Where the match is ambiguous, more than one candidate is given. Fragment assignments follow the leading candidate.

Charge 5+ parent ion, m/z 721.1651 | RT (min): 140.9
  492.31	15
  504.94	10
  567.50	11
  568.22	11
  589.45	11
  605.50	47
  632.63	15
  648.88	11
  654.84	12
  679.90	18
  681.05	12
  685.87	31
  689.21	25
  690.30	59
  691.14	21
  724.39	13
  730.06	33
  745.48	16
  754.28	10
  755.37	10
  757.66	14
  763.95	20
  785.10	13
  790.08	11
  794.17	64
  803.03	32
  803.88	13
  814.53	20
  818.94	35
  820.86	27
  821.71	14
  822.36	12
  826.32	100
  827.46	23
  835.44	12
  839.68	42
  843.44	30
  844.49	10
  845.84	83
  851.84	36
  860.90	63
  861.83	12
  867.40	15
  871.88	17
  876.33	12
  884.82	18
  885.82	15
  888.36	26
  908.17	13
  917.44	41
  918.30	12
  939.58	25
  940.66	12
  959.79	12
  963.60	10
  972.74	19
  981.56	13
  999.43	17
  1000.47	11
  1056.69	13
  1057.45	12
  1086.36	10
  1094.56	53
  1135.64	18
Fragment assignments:
ion	m/z
b(8)	826.32
y(21)^3	845.84
y(18)^2	1094.56
y(5)	605.50
y(15)^2	917.44
y(18)^3	730.06
y(13)^2	803.03
b(9)	939.58
b(8) iso1	827.46
y(8)	972.74
y(9)	1135.64
y(4)	492.31
y(10)^2	632.63
b(19)^2	1056.69
y(7)	835.44
b(9) iso1	940.66
b(5)	567.50
ID: AC(cam)VVHGSDLKDMTPEQLDDILKYHTEIVFAR as its M+1 isotope (prob. 55%); else AC(cam)VVHGSDLKDMTPEQ(deam)LDDILKYHTEIVFAR (prob. 15%)
A deamidated peptide is hard to tell from a heavier isotope of the unmodified one.
Neutral mass: 3600.789 Da (M+1 peak)

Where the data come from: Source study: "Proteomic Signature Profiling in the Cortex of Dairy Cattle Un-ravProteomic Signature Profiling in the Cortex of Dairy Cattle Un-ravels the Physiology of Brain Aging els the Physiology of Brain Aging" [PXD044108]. The sample was obtained from Bos taurus. The sample: material: brain cortex; health: healthy; treatment: adult (7-12 years). The protein sample was treated with trypsin for digestion. Which instrument and fragmentation? LTQ Orbitrap and CID. Fragment masses are of low resolution, good to about 0.5 m/z.